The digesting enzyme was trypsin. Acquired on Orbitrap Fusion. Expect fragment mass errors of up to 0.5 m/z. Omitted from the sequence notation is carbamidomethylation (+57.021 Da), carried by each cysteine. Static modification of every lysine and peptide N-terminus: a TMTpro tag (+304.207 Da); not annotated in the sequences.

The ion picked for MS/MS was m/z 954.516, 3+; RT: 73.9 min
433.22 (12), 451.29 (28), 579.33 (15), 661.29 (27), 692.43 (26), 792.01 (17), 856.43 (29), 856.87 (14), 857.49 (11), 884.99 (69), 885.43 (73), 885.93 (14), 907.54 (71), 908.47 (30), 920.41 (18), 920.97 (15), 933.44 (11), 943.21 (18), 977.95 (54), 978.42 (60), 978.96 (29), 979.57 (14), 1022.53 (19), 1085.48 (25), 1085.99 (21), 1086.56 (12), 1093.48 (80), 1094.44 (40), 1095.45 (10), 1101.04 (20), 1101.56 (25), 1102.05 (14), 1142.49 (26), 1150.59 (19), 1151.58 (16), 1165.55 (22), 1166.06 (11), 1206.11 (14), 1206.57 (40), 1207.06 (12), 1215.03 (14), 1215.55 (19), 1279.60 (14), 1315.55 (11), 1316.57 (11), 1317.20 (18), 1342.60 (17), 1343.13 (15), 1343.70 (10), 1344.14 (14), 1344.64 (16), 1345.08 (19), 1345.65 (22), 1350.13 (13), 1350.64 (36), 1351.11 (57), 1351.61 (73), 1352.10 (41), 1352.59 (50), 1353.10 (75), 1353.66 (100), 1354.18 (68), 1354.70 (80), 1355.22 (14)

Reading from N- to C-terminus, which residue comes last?
K (lysine).

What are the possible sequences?
QVEGMEDWKQDSQLQK
Est. probability: 99%
Also possible: none

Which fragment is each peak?
y1 (451.29), y2 (579.33), y3 (692.43), y5 (907.54), y6 (1022.53), y7 (1150.59), y8^2 (792.01), y9^2 (885.43), y13^2 (1101.56), y14^2 (1165.55), y15^2 (1215.03), b1 (433.22), b3 (661.29), b6 (978.42), b7 (1093.48), b8 (1279.60), b9^2 (856.43), b10^2 (920.41), b11^2 (977.95), b13^2 (1085.48), b15^2 (1206.57), y5 M+1 (908.47), b7 M+1 (1094.44), y7 M+1 (1151.58)

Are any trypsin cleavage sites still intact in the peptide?
1 in total, after K9.